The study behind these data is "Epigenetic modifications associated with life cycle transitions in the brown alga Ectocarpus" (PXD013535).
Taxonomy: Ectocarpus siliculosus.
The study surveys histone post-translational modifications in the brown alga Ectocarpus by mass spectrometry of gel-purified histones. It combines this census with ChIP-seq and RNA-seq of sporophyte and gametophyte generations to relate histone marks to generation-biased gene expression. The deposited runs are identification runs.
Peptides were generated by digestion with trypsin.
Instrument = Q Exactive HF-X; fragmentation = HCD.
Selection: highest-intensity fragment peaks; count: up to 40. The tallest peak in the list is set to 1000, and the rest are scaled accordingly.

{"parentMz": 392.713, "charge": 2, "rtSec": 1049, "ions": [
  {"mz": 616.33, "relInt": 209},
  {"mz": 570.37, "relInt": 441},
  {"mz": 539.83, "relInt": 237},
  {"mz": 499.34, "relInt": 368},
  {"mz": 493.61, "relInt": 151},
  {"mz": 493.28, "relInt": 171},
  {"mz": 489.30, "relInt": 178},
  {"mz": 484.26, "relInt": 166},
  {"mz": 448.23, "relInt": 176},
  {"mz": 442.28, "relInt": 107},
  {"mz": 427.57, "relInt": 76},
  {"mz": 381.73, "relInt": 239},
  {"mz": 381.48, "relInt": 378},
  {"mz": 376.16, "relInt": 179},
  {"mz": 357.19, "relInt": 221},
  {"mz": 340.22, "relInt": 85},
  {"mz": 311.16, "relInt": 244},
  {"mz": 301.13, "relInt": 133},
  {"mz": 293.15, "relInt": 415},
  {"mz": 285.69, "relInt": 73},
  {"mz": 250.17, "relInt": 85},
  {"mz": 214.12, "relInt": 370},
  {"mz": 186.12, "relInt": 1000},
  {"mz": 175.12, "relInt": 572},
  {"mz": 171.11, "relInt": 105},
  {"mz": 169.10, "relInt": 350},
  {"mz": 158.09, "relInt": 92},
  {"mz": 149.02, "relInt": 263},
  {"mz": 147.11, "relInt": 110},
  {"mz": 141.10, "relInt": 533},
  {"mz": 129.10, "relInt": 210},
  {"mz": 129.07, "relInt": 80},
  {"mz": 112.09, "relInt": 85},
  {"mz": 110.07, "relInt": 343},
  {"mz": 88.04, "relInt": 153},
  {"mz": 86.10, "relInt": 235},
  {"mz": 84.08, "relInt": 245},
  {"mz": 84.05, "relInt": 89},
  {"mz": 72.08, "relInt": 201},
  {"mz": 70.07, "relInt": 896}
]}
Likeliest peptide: APPATAEK
ID confidence: leaning
Other candidates: PAPATEAK (doubtful)
More than one peptide fits the precursor and some of the fragments.
Observed mass: 783.411 Da
Peak annotations for the leading candidate: 70.07: immonium P, 84.05: immonium E-H2O, 84.08: immonium K-NH3, 129.10: y1-H2O, 141.10: a2, 147.11: y1, 169.10: b2, 616.33: y6